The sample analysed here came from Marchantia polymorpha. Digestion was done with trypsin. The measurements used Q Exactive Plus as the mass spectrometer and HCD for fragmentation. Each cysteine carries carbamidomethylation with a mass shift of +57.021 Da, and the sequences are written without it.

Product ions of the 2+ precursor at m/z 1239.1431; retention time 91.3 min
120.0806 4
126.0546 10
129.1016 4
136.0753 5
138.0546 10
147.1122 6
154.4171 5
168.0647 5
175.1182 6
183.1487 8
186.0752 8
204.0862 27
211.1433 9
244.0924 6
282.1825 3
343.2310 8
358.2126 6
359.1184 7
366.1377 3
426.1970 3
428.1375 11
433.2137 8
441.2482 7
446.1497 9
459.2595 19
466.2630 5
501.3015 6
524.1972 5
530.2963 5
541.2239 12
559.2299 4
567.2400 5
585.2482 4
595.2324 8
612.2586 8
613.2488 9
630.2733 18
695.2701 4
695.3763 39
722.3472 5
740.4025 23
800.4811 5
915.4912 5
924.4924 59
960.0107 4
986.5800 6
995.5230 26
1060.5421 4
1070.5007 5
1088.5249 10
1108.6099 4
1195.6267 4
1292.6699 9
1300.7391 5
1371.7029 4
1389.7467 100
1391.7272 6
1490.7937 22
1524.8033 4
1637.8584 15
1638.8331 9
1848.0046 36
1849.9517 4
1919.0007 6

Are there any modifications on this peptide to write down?
None to report.

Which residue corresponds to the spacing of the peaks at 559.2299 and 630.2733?
Difference 71.0434, in line with alanine (A) (residue mass 71.0371).

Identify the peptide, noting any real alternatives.
DNESLAPIFTPPSIAPSPPIGSNR
Conf.: 99%
Next best: n/a

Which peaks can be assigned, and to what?
120.0806	immonium F
175.1182	y1+
183.1487	internal PI-CO
211.1433	internal PI
244.0924	internal NE
282.1825	internal LAP
358.2126	internal PIF
359.1184	b3+
428.1375	b4-H2O+
433.2137	y4+
446.1497	b4+
459.2595	internal PIFT
466.2630	internal PPSIA
541.2239	b5-H2O+
559.2299	b5+
612.2586	b6-H2O+
613.2488	b6-NH3+
630.2733	b6+
695.3763	y14++
740.4025	y7+
915.4912	y18-H2O++
924.4924	y9+
960.0107	y19++
995.5230	y10+
1070.5007	b10-H2O+
1088.5249	b10+
1108.6099	y11+
1195.6267	y12+
1292.6699	y13+
1389.7467	y14+
1490.7937	y15+
1637.8584	y16+
1848.0046	y18+
1919.0007	y19+